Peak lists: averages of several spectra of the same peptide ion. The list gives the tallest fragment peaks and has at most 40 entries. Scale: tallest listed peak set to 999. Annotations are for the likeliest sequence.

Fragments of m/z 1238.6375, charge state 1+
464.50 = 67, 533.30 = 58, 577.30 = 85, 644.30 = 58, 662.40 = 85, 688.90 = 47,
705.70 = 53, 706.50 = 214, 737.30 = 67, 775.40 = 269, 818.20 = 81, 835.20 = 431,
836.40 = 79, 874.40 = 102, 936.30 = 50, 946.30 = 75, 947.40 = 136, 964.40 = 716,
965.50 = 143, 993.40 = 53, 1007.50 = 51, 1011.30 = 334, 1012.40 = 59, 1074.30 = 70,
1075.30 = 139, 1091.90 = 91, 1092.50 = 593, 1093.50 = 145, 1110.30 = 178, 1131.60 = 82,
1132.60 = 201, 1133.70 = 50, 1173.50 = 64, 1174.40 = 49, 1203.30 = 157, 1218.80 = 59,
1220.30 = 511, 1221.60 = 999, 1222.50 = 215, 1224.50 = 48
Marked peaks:
y5 662.40
y6 775.40
y7 874.40
y8 1011.30
b5 577.30
b6 706.50
b7 835.20
b8 964.40
b9 1092.50
prec-NH3 1221.60
b8 isotope 965.50
y8 isotope 1012.40
b9 isotope 1093.50
Best match: LNHVLEEEQK
Conf.: 99%
PTMs: none
Formula: C53H87N15O19
Theoretical neutral mass: 1237.6303 Da
Backbone bonds with an ion: 8 of 9
Species: Rattus norvegicus
Order taken from the database: L1-N2

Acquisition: Sampled organism(s): Rattus norvegicus. Fragmentation = CID. Fragments were measured at unit resolution, so match them within 0.5 m/z.